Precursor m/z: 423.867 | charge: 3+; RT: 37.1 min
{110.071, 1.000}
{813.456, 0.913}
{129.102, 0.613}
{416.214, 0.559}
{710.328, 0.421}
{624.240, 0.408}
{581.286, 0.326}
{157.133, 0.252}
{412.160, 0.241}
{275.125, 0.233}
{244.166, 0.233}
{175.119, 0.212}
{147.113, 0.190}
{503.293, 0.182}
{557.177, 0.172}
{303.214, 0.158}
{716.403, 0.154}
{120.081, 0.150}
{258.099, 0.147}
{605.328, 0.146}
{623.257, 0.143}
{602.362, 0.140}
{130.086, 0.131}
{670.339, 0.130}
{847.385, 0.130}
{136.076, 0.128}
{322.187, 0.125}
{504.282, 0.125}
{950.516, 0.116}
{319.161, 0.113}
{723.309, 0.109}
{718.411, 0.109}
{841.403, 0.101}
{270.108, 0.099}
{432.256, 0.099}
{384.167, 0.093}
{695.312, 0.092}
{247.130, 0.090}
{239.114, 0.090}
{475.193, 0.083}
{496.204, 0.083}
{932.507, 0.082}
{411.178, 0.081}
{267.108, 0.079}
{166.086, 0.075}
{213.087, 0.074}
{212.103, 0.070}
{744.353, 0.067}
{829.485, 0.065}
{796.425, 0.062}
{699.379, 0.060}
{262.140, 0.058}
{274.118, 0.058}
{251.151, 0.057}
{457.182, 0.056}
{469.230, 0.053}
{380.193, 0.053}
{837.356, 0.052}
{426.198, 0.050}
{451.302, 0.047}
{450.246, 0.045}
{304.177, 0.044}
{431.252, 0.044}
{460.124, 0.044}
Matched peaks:
mz,ion
110.07,immonium H
129.10,y1-H2O
130.09,y1-NH3
136.08,immonium Y
147.11,y1
262.14,y2
270.11,int. PGD
274.12,b2-H2O
319.16,y3
411.18,b3-H2O
412.16,b3-NH3
416.21,y4
426.20,int. PDVN
623.26,b5-H2O
624.24,b5-NH3
723.31,b6-NH3
744.35,y7
837.36,b7-NH3
841.40,y8
Top candidate: QYHPDVNPGDK - 99%
Chemical formula: C55H80N16O19
Calculated monoisotopic mass: 1268.5786 Da
Explained intensity: 40%
Backbone bonds with an ion: 6 of 10
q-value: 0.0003
Precursor neutral mass: 1268.579 Da
Stretches of unproven order: Q1-H3, D5-N7

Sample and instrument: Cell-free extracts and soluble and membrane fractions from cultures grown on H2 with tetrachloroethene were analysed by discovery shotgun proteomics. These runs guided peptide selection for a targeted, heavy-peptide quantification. Peptides were produced with trypsin as the protease. The mass spectrometer was Orbitrap Exploris 480.